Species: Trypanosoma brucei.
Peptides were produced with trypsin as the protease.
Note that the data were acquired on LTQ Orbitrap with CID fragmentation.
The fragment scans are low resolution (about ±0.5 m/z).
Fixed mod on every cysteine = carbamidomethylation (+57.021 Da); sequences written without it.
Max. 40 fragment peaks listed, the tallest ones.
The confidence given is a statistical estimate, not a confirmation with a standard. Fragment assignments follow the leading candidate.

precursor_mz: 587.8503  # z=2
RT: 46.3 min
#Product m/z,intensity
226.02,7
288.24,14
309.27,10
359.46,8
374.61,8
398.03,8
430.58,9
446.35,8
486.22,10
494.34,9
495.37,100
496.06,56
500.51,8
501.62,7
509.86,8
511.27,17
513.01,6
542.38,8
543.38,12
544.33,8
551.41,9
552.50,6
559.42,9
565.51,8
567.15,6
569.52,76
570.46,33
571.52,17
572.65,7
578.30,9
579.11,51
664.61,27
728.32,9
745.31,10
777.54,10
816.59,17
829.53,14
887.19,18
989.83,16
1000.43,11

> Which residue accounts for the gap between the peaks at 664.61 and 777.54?
The peaks are 112.93 apart, matching leucine or isoleucine (L/I) with residue mass 113.08.

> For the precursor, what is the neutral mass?
Taking the proton mass 1.00728 off the m/z and then multiplying by 2 gives 1173.686 Da.

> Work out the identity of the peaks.
579.11 (p-H2O(2+)); 664.61 (y6); 511.27 (b5); 816.59 (b8); 288.24 (y2); 1000.43 (b10); 777.54 (y7); 745.31 (b7); 494.34 (b5-NH3); 728.32 (b7-NH3); 509.86 (y9(2+)); 359.46 (y3); 565.51 (b6-NH3)

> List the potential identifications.
VGQLLAYAALR
Posterior probability: 99%

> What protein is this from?
Uncharacterized protein (Tb08.29O9.140, Q580H3), residues 126 to 136.

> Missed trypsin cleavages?
None.

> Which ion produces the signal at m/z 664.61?
m/z 664.61 is due to y6, that is, the last 6 residues (AYAALR), charge 1+.

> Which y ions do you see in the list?
y2, y3, y6, y7 and y9.